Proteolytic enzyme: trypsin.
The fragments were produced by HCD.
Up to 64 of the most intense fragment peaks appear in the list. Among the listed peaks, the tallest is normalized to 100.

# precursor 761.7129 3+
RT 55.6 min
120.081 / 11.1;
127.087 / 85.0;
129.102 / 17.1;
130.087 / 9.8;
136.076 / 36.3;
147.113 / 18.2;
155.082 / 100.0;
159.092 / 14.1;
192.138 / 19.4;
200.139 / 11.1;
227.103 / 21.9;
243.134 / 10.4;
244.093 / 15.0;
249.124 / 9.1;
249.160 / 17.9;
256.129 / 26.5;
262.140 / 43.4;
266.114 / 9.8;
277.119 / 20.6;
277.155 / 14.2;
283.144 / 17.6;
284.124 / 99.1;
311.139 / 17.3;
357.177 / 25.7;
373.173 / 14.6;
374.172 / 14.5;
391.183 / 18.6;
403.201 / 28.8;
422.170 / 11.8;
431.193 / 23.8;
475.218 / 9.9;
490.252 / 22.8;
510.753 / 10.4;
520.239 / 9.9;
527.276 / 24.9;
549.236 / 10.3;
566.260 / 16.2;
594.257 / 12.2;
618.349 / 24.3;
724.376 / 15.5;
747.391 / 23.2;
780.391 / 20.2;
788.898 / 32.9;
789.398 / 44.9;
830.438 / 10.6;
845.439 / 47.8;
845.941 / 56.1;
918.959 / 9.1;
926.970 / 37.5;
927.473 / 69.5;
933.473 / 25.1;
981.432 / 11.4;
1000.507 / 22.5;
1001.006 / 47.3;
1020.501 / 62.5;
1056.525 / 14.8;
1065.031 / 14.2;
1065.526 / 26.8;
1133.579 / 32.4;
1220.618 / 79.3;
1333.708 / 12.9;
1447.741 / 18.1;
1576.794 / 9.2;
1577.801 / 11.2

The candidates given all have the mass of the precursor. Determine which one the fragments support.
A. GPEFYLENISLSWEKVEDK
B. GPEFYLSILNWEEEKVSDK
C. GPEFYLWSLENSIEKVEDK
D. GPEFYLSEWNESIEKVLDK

Candidate A.

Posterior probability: 0.99
Ions assigned:
147.11  y1
262.14  y2
391.18  y3
490.25  y4
618.35  y5
747.39  y6
933.47  y7
1020.50  y8
510.75  y8 2+
1133.58  y9
1220.62  y10
1333.71  y11
1447.74  y12
724.38  y12 2+
1576.79  y13
788.90  y13 2+
845.44  y14 2+
926.97  y15 2+
1000.51  y16 2+
1065.03  y17 2+
155.08  b2
284.12  b3
431.19  b4
594.26  b5
129.10  y1-H2O
130.09  y1-NH3
373.17  y3-H2O
780.39  y13-NH3 2+
266.11  b3-H2O
127.09  a2
256.13  a3
403.20  a4
566.26  a5
227.10  PE internal
243.13  LE internal
244.09  EN internal
249.12  EF-CO internal
249.16  YL-CO internal
277.12  EF internal
277.16  YL internal
283.14  FY-CO internal
311.14  FY internal
357.18  LEN internal
374.17  PEF internal
520.24  YLEN internal
120.08  Imm-F
136.08  Imm-Y
159.09  Imm-W
789.40  y13 2+ iso1
845.94  y14 2+ iso1
927.47  y15 2+ iso1
1001.01  y16 2+ iso1
1065.53  y17 2+ iso1
1577.80  y13 iso1